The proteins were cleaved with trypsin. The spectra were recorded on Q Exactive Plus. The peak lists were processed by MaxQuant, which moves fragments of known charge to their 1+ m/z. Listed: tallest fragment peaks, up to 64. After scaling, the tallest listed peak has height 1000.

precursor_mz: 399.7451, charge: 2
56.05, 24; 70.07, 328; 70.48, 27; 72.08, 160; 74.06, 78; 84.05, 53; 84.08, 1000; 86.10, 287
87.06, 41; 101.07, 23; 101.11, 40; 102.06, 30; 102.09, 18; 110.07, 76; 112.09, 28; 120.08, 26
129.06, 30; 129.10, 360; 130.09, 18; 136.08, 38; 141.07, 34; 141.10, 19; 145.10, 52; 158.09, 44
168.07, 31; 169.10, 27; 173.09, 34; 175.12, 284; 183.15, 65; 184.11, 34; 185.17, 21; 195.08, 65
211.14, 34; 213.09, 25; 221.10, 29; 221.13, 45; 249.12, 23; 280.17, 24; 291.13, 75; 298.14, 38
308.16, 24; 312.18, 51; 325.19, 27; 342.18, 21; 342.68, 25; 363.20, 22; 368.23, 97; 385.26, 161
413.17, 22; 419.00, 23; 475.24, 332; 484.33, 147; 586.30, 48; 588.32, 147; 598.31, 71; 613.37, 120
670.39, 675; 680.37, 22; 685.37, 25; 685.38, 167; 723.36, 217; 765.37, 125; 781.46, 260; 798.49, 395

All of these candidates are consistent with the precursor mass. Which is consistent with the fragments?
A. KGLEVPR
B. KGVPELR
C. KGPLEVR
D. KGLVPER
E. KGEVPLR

E; KGEVPLR. Number of matched b and y ions: 3 for A, 3 for B, 3 for C, 3 for D and 5 for E.

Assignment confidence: confident, 99%
Labelled peaks:
70.07  P immonium
72.08  V immonium
84.05  E-H2O immonium
84.08  K-NH3 immonium
86.10  L/I immonium
101.11  a1
102.06  E immonium
112.09  R-NH3 immonium
158.09  y1-NH3
169.10  b2-NH3
175.12  y1
298.14  b3-NH3
368.23  y3-NH3
385.26  y3
484.33  y4
613.37  y5
670.39  y6
798.49  p